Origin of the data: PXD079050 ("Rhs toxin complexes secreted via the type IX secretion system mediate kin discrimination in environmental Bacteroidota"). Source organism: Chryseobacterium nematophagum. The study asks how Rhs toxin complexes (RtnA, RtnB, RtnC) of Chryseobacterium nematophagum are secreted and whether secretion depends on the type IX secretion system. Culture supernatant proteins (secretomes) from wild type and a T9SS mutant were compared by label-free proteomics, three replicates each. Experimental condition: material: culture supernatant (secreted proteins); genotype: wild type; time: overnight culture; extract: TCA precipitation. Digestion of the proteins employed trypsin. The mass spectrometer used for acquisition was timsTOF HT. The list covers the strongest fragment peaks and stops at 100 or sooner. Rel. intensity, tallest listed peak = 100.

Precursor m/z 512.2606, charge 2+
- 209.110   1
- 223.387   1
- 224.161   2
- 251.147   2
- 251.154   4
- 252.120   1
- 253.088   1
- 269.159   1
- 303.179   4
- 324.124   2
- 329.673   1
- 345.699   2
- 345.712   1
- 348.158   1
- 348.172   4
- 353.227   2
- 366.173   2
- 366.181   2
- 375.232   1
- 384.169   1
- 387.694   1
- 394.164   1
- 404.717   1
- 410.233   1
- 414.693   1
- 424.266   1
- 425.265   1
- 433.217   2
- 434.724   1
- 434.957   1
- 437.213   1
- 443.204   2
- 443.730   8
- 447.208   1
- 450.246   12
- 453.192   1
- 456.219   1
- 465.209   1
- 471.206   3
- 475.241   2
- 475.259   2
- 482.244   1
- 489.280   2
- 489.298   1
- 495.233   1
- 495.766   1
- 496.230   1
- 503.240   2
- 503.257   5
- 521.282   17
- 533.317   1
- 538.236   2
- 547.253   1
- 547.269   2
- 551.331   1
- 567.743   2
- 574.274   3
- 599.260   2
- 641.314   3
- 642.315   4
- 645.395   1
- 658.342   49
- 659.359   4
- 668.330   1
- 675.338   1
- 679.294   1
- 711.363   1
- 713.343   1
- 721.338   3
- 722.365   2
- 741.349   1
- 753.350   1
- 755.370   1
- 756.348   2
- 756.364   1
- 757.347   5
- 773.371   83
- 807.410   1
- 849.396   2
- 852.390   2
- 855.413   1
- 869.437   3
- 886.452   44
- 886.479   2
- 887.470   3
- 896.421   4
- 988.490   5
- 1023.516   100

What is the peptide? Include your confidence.
HLDHAFQR
Confidence in the match: 0.99

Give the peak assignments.
ion	m/z
y2	303.179
y3	450.246
y4	521.282
y5	658.342
y5++	329.673
y6	773.371
y7	886.452
y7++	443.730
b2	251.154
b3	366.181
b4	503.240
b4++	252.120
b5	574.274
b6	721.338
b7	849.396
y3-NH3	433.217
y5-NH3	641.314
y6-H2O	755.370
y6-NH3	756.348
y7-NH3	869.437
y7-H2O++	434.724
b3-H2O	348.172
a4	475.241
prec-H2O++	503.257
prec	1023.516
int LDHA	437.213

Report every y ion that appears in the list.
y2, y3, y4, y5, y6 and y7.